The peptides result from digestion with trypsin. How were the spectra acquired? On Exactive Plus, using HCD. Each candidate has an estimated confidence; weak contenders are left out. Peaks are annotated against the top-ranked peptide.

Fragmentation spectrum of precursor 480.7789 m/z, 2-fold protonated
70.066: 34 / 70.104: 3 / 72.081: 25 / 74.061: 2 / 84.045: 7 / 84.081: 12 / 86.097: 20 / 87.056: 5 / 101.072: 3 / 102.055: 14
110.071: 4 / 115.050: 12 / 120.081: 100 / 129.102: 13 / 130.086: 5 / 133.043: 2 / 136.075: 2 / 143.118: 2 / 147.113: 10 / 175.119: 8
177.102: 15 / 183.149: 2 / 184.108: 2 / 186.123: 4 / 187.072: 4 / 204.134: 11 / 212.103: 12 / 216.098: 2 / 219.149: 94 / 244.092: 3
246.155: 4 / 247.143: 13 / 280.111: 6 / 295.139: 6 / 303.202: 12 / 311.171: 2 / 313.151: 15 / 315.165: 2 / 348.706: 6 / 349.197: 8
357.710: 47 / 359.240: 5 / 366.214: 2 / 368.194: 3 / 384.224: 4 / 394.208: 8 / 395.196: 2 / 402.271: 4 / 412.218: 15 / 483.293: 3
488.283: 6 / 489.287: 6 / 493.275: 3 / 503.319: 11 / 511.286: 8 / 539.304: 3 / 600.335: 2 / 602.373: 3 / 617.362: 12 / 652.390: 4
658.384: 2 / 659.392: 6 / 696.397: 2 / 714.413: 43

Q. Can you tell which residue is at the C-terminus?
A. The residue is lysine (K).

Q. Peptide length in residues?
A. 9 residues.

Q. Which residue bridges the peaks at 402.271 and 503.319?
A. The match is threonine (T): gap 101.048, residue mass 101.048.

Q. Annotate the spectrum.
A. imm(P) 70.066, imm(V) 72.081, imm(T) 74.061, imm(K-NH3) 84.081, imm(N) 87.056, imm(F) 120.081, y1-H2O 129.102, y1-NH3 130.086, y1 147.113, internal-PN-CO 184.108, y2-H2O 186.123, y2 204.134, internal-PN 212.103, internal-NT 216.098, a2 219.149, b2 247.143, internal-PNT-H2O 295.139, y3 303.202, internal-VPN 311.171, internal-PNT 313.151, internal-NTV 315.165, y7-H2O^2 348.706, y7-NH3^2 349.197, y7^2 357.710, y4 402.271, internal-VPNT 412.218, y5 503.319, internal-PNTVV 511.286, y6-NH3 600.335, y6 617.362, y7-H2O 696.397, y7 714.413

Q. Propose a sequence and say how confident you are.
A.
1) FVPNTVVGK: 99%

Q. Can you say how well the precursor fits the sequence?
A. Referenced to the computed m/z of 480.7793, the error is -0.8 ppm.